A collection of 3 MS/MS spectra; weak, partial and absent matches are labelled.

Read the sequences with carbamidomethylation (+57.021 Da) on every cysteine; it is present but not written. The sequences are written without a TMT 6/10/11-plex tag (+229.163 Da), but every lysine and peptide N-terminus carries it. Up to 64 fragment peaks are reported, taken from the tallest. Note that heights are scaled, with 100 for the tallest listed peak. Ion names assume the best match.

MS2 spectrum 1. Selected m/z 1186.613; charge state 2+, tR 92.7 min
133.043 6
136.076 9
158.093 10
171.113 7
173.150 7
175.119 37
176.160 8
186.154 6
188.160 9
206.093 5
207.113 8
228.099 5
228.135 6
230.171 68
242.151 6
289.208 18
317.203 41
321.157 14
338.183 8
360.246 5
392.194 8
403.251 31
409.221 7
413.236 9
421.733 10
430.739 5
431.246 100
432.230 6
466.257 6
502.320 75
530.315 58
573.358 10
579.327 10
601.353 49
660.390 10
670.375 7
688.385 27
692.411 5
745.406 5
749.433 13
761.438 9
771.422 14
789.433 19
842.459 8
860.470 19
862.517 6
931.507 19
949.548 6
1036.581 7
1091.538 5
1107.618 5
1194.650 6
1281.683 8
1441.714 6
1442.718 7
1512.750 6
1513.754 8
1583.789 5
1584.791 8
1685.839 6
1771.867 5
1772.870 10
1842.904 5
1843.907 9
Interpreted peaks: 175.12 [y1+], 338.18 [y2+], 409.22 [y3+], 579.33 [y5+], 692.41 [y6+], 749.43 [y7+], 862.52 [y8+], 949.55 [y9+], 1036.58 [y10+], 1107.62 [y11+], 1194.65 [y12+], 1281.68 [y13+], 1441.71 [y14+], 1512.75 [y15+], 1583.79 [y16+], 1771.87 [y18+], 1842.90 [y19+], 317.20 [b1+], 431.25 [b2+], 530.32 [b3+], 601.35 [b4+], 688.39 [b5+], 789.43 [b6+], 860.47 [b7+], 931.51 [b8+], 1091.54 [b9+], 158.09 [y1-NH3+], 321.16 [y2-NH3+], 392.19 [y3-NH3+], 413.24 [b2-H2O+], 670.38 [b5-H2O+], 771.42 [b6-H2O+], 842.46 [b7-H2O+], 289.21 [a1+], 403.25 [a2+], 502.32 [a3+], 573.36 [a4+], 660.39 [a5+], 761.44 [a6+], 171.11 [internal VA], 228.14 [internal GLG], 242.15 [internal GLA], 133.04 [Imm-C(cam)], 136.08 [Imm-Y], 230.17 [tag ion], 1442.72 [y14+ isotope], 1513.75 [y15+ isotope], 1584.79 [y16+ isotope], 1772.87 [y18+ isotope], 1843.91 [y19+ isotope]
Top candidate: SNVASTAACSSASSLGLGLAYR
Confidence: 0.99
Backbone bonds with an ion: 20 of 21
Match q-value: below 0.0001
Organism: Mus musculus

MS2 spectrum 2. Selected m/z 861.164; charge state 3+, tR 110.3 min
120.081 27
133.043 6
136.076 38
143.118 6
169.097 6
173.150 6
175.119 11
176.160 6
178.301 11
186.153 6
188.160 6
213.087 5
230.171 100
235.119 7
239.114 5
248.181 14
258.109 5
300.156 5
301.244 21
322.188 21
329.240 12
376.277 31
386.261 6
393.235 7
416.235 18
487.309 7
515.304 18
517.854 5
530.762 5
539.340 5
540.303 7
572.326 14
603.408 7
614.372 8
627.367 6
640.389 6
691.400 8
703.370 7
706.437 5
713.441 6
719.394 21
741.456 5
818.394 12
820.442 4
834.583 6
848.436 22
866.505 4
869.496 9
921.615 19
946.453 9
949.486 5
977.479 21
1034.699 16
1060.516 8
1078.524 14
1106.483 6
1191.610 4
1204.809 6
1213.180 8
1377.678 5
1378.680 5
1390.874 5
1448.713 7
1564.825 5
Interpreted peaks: 376.28 [y1+], 834.58 [y3+], 921.62 [y4+], 1034.70 [y5+], 517.85 [y5++], 1204.81 [y7+], 1390.87 [y9+], 329.24 [b1+], 386.26 [b2+], 515.30 [b3+], 572.33 [b4+], 719.39 [b5+], 848.44 [b6+], 977.48 [b7+], 1078.52 [b8+], 1191.61 [b9+], 1377.68 [b11+], 1448.71 [b12+], 1060.52 [b8-H2O+], 301.24 [a1+], 487.31 [a3+], 691.40 [a5+], 820.44 [a6+], 949.49 [a7+], 258.11 [internal GEA], 300.16 [internal LGE], 120.08 [Imm-F], 230.17 [tag ion], 1378.68 [b11+ isotope]
Top candidate: VGEGFEETLGEAVISTKK
Confidence: 0.50
Also possible: VGEGFEETLGEAVLSTKK, 0.50
These differ only by I and L, which have the same mass.

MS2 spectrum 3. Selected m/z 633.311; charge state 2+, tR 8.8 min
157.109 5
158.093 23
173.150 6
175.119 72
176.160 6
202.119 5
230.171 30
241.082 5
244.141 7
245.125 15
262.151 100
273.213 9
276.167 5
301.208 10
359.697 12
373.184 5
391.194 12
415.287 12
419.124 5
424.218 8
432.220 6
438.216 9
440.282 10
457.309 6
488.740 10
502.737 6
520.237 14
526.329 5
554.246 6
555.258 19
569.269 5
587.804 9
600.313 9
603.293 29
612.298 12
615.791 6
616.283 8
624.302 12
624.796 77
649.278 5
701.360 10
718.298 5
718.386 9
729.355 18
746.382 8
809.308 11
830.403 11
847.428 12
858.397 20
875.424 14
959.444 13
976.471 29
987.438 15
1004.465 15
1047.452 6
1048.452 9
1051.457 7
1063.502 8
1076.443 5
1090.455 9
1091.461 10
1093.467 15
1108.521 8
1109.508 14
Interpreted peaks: 175.12 [y1+], 262.15 [y2+], 391.19 [y3+], 520.24 [y4+], 649.28 [y5+], 809.31 [y6+], 301.21 [b1+], 457.31 [b2+], 746.38 [b4+], 875.42 [b5+], 438.22 [b5++], 1004.47 [b6+], 502.74 [b6++], 157.11 [y1-H2O+], 158.09 [y1-NH3+], 244.14 [y2-H2O+], 245.13 [y2-NH3+], 373.18 [y3-H2O+], 440.28 [b2-NH3+], 600.31 [b3-NH3+], 729.36 [b4-NH3+], 858.40 [b5-NH3+], 987.44 [b6-NH3+], 273.21 [a1+], 718.39 [a4+], 847.43 [a5+], 976.47 [a6+], 624.30 [prec-H2O++], 624.80 [prec-NH3++], 419.12 [internal CEE], 230.17 [tag ion]
Top candidate: ARCEEESR
Confidence: 0.99
Backbone bonds with an ion: 7 of 7
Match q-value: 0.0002
Organism: Mus musculus

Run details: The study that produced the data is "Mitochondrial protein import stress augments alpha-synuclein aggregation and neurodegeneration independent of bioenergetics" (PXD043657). The specimen is from Mus musculus. Digested with trypsin. Acquired on Orbitrap Fusion Lumos.